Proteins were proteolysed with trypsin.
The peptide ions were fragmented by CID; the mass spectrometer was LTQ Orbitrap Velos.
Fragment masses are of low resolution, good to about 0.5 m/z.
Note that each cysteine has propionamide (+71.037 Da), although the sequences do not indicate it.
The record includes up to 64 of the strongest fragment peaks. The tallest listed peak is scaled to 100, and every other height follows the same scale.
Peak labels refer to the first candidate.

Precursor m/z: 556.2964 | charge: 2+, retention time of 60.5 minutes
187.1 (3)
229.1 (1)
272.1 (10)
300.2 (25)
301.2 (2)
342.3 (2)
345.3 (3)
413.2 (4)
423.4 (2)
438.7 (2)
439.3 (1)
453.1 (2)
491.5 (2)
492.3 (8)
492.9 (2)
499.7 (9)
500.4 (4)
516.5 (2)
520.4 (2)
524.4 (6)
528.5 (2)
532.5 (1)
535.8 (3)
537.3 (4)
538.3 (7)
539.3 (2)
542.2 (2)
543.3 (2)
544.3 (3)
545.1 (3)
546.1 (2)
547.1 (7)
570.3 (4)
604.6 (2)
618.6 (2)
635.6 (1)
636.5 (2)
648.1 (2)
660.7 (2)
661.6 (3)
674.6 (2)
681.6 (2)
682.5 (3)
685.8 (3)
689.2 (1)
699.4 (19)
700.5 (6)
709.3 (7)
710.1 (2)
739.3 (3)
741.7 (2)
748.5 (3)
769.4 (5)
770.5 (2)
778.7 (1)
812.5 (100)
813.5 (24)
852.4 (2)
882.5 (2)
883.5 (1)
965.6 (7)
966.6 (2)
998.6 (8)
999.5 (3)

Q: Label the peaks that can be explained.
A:
423.4 y3
570.3 y4
699.4 y5
812.5 y6
998.6 y7
499.7 y7++
300.2 b2
413.2 b3
852.4 b6
965.6 b7
524.4 b4-H2O
272.1 a2
700.5 y5 M+1
813.5 y6 M+1
966.6 b7 M+1
999.5 y7 M+1

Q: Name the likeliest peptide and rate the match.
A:
- IWLEM[Oxidation]YIK (prob. 99%)

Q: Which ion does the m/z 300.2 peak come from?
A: The ion b2 gives the peak at m/z 300.2; it corresponds to the first 2 residues (IW), charge 1+.